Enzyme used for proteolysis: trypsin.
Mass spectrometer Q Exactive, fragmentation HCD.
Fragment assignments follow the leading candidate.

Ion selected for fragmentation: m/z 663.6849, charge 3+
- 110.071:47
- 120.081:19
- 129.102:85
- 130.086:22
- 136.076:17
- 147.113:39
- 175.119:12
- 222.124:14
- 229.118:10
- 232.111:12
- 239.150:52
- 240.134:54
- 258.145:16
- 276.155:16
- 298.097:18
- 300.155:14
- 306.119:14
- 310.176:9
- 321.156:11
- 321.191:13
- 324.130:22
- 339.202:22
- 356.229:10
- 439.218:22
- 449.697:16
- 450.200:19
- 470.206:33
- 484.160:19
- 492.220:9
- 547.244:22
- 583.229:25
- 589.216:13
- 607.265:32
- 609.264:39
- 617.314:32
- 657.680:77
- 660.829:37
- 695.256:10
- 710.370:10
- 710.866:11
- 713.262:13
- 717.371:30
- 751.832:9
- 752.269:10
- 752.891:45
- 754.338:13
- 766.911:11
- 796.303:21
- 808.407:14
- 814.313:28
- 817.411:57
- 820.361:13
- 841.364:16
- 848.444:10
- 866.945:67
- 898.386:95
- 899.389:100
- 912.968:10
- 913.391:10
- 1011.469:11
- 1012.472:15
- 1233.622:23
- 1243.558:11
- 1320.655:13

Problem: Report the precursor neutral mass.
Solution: Evaluating 3 × (m/z − 1.00728) gives 1988.033 Da.

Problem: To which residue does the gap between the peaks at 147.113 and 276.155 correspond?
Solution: Peak-to-peak difference 129.042; matches glutamate (E), residue mass 129.043.

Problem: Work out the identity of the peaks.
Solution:
y1: 147.113
y2: 276.155
y3: 439.218
y10: 1233.622
y10++: 617.314
y11: 1320.655
y11++: 660.829
y12++: 717.371
y13++: 752.891
y14++: 817.411
y15++: 866.945
b3: 356.229
y1-H2O: 129.102
y1-NH3: 130.086
y2-H2O: 258.145
b2-H2O: 239.150
b2-NH3: 240.134
b2-H2O++: 120.081
b3-NH3: 339.202
b13-H2O++: 710.370
b13-NH3++: 710.866
b14-H2O++: 766.911
b15-H2O++: 848.444
b16-H2O++: 912.968
p-H2O+++: 657.680
VE internal: 229.118
VEA internal: 300.155
immonium Y: 136.076

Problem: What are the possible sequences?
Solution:
1. QKVEALSPGDRQQIYEK	0.99

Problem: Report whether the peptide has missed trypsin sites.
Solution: 2, on the C-terminal side of K2 and R11.

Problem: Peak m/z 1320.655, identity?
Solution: The peak at m/z 1320.655 is assigned to y11, which represents the last 11 residues (SPGDRQQIYEK), charge 1+.

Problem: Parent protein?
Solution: Presequence protease, mitochondrial (PITRM1, Q5JRX3), residues 524 to 540.